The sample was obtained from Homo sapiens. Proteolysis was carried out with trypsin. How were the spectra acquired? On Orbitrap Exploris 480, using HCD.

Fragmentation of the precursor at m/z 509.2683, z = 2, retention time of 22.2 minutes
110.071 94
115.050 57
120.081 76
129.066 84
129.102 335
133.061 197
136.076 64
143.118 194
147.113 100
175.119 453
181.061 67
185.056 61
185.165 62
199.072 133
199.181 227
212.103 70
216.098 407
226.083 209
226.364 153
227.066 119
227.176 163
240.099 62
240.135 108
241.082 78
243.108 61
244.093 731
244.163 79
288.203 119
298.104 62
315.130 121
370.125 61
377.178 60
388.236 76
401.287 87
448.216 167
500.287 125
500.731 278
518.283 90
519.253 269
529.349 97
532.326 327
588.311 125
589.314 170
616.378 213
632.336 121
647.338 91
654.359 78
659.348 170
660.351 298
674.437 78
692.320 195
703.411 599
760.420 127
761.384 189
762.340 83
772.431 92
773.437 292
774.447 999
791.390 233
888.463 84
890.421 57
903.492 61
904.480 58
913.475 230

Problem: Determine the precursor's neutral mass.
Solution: Applying (m/z − 1.00728) × 2 yields 1016.522 Da.

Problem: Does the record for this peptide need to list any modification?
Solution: The answer is no.

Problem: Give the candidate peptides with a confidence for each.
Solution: NEASSQLLR (confident, 99%)

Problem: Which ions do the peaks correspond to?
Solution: 774.45 (y7) | 244.09 (b2) | 703.41 (y6) | 175.12 (y1) | 216.10 (a2) | 616.38 (y5) | 226.08 (b2-H2O) | 315.13 (b3) | 288.20 (y2) | 227.07 (b2-NH3) | 529.35 (y4) | 401.29 (y3) | 298.10 (b3-NH3) | 903.49 (y8)

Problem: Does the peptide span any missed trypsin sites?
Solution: No.

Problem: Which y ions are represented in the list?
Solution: y1, y2, y3, y4, y5, y6, y7 and y8.

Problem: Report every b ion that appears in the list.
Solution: b2 and b3.